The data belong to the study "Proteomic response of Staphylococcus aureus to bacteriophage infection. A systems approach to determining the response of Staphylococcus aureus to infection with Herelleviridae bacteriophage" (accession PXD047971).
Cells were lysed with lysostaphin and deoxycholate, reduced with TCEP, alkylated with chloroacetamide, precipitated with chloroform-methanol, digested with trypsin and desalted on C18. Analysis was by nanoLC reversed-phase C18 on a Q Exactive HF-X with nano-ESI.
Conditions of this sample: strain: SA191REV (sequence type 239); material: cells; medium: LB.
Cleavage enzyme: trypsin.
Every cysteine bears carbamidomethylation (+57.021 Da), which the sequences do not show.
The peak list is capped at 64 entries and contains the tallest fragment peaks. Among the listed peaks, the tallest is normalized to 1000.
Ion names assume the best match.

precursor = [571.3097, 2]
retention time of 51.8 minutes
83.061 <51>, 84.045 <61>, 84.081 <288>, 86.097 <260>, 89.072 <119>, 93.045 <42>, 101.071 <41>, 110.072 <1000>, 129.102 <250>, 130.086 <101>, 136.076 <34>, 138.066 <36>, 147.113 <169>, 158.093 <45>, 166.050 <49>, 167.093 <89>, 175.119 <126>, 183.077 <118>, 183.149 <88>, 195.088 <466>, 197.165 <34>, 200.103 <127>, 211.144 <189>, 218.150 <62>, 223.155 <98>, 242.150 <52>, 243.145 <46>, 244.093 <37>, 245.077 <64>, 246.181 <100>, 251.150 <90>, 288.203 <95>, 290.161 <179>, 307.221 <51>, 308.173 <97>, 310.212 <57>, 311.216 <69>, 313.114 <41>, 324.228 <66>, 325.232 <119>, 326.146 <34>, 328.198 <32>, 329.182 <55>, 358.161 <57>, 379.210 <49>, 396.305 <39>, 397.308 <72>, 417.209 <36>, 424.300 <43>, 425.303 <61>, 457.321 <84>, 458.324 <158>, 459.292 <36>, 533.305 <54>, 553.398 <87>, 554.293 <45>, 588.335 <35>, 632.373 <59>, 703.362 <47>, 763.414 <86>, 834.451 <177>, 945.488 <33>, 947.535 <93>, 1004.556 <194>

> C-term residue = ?
The residue is arginine (R).

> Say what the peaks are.
y_1 = 175.12 | y_5 = 533.31 | y_6 = 632.37 | y_7 = 763.41 | y_8 = 834.45 | y_9 = 947.54 | y_10 = 1004.56 | b_2 = 195.09 | b_3 = 308.17 | b_4 = 379.21 | y_1-NH3 = 158.09 | y_4-NH3 = 417.21 | b_3-H2O = 290.16 | a_2 = 167.09 | internal GIA = 242.15 | imm L/I = 86.10 | imm H = 110.07

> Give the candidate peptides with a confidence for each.
HGIAMVVTGTR
Match probability: 99%
Also possible: none close

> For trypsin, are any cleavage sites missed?
No missed sites.

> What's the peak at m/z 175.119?
m/z 175.119 is assigned as y_1, that is, the last residue (R), charge 1+.

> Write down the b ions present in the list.
b2, b3 and b4.

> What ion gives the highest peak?
The peak at m/z 110.072 belongs to imm H, i.e. the immonium ion of histidine.